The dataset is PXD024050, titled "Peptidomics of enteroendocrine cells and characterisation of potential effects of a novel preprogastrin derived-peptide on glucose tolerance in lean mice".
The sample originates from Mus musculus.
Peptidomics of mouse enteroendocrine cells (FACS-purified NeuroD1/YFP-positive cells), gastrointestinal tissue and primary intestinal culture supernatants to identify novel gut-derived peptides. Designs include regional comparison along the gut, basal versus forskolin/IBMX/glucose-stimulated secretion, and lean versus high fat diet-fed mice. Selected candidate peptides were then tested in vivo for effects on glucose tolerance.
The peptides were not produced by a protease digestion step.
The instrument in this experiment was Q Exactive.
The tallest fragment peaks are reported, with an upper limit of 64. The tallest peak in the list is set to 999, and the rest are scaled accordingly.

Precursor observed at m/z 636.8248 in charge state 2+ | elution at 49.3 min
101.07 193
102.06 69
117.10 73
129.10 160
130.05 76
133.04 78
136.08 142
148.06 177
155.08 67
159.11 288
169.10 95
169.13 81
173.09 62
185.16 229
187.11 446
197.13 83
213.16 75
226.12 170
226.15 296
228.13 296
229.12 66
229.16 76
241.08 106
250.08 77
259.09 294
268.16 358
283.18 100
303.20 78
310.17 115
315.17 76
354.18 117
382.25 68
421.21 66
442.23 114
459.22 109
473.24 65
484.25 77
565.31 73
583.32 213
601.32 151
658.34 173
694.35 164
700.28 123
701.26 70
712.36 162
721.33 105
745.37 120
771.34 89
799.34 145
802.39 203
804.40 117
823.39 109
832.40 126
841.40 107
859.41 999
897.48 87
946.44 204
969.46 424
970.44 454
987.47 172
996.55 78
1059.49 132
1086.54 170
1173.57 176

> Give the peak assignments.
imm. Q = 101.07, imm. E = 102.06, y(1)-H2O = 130.05, y(1) = 148.06, internal-GP = 155.08, a(2) = 159.11, b(2)-H2O = 169.10, b(2) = 187.11, internal-PK = 226.15, internal-VQ = 228.13, internal-VE = 229.12, y(2)-H2O = 259.09, b(3)-H2O = 268.16, internal-GPK = 283.18, internal-SVQ = 315.17, internal-GPKV = 382.25, y(9)-H2O++ = 421.21, y(5) = 601.32, y(6) = 658.34, y(7) = 745.37, y(8) = 802.39, y(9)-H2O = 841.40, y(9) = 859.41, b(10) = 897.48, y(10)-H2O = 969.46, y(10)-NH3 = 970.44, y(10) = 987.47, b(11) = 996.55, y(11) = 1086.54, y(12) = 1173.57

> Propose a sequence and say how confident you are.
- VSVQGGSGPKVEE 0.99

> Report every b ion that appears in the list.
b2, b10 and b11.

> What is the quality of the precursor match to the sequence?
By calculation the m/z is 636.8251, which means an error of -0.5 ppm.

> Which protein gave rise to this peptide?
Diacylglycerol O-acyltransferase 1 (Dgat1, Q9Z2A7), residues 19 to 31.